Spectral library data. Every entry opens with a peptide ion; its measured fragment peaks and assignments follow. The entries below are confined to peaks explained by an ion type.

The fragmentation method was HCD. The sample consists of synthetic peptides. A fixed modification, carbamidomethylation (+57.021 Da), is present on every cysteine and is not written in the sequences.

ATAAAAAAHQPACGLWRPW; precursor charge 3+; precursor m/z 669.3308
[145.0966,11] "a(2)"; [173.0920,25] "b(2)"; [226.1190,35] "b(3)-H2O";
[244.1283,12] "b(3)"; [302.1484,10] "y(2)"; [315.1661,26] "b(4)";
[368.1929,15] "b(5)-H2O"; [386.2024,20] "b(5)"; [439.2314,11] "b(6)-H2O";
[457.2420,15] "b(6)"; [481.2419,8] "b(11)(2+)"; [487.7375,10] "y(7)(2+)";
[516.7658,14] "b(12)(2+)"; [528.2747,8] "b(7)"; [571.7833,12] "y(9)(2+)";
[625.2909,14] "b(14)(2+)"; [644.3298,30] "y(4)"; [663.3295,46] "p-H2O(3+)";
[681.8371,10] "b(15)(2+)"; [704.3378,13] "y(11)(2+)"; [739.8577,40] "y(12)(2+)";
[775.3777,52] "y(13)(2+)"; [810.8971,93] "y(14)(2+)"; [814.4373,28] "y(6)";
[846.4152,100] "y(15)(2+)"; [852.9203,11] "b(17)(2+)"; [853.4256,16] "b(17)(2+) isotope";
[881.9347,69] "y(16)(2+)"; [917.4521,90] "y(17)(2+)"; [974.4677,29] "y(7)";
[1032.5181,9] "b(12)"; [1142.5552,8] "y(9)"
How sure: confident, 99%